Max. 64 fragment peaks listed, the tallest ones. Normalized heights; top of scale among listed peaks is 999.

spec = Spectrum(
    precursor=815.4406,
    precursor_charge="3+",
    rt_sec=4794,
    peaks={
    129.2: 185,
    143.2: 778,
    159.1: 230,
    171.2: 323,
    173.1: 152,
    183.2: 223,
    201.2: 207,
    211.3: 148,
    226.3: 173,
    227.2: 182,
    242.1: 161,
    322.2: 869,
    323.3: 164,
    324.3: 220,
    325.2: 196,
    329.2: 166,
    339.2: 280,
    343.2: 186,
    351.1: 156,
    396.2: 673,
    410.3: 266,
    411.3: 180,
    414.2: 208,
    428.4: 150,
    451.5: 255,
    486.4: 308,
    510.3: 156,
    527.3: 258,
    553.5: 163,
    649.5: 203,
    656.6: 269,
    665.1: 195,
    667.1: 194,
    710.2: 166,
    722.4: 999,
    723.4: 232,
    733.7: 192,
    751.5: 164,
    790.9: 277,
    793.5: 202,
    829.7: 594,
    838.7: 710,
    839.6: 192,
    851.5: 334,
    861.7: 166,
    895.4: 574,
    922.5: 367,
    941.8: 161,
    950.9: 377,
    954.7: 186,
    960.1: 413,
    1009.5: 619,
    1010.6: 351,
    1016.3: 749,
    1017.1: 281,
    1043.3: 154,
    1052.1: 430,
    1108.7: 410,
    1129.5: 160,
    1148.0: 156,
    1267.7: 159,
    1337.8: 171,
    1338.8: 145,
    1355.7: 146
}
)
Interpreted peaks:
143.2 → a2
171.2 → b2
242.1 → b3
322.2 → y2
343.2 → b4
396.2 → b5-H2O
414.2 → b5
527.3 → b6
656.6 → b7
722.4 → y6
723.4 → y6 isotope
733.7 → y14^2+
751.5 → b8-H2O
838.7 → y16^2+
851.5 → y7
895.4 → y17^2+
922.5 → y8
1009.5 → y9
1010.6 → y9 isotope
1016.3 → y19^2+
1108.7 → y10
1337.8 → y13
1338.8 → y13 isotope
Top candidate: AVATALEIPLKAGTVSAEGDLDFR
Match probability: 99%
Also possible: none in contention
Modified residues: none | Calculated mass: 2443.2959 Da | Mass error: +1.7 ppm | Explained intensity: 52% | Cleavages seen: 15 of 23 | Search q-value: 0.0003 | Order taken from the database: A1-V2, P9-L10, A12-T14, G19-D22, F23-R24

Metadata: The sample was sourced from Methylorubrum extorquens PA1. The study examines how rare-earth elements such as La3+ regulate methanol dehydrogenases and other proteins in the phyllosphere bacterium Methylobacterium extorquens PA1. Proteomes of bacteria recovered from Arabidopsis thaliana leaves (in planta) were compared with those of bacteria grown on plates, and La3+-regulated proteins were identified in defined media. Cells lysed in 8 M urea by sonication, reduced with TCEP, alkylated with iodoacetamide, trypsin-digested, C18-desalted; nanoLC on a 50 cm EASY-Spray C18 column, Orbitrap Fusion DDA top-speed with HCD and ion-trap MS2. Conditions of this sample: strain: PA1; material: bacterial cells. The protease used was trypsin. These are HCD spectra acquired on Orbitrap Fusion. Fragment m/z values are accurate only to about 0.5.